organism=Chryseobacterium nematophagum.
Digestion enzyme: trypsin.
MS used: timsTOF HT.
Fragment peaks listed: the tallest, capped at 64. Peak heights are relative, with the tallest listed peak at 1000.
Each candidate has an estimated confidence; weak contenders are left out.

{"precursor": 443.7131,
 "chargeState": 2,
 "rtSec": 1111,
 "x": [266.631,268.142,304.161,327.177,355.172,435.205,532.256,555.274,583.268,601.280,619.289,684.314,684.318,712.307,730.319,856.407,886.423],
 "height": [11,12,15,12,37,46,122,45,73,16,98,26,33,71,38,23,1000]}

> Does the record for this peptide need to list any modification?
Yes, it bears cyclisation to pyroglutamate on the N-terminus.

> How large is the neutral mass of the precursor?
That works out to 885.412 Da: (m/z − 1.00728) × 2.

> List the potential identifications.
(pyro)-QRSPMER, 99%

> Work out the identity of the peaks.
886.42 [precursor]; 532.26 [y4]; 619.29 [y5]; 583.27 [b5]; 712.31 [b6]; 435.21 [y3]; 555.27 [a5]; 355.17 [b3]; 684.31 [a6]; 601.28 [y5-H2O]; 304.16 [y2]; 327.18 [a3]; 268.14 [b2]; 266.63 [y4^2]

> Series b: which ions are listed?
b2, b3, b5 and b6.

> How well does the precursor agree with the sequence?
The theoretical value, m/z 443.7136, yields a relative error of -1.2 ppm.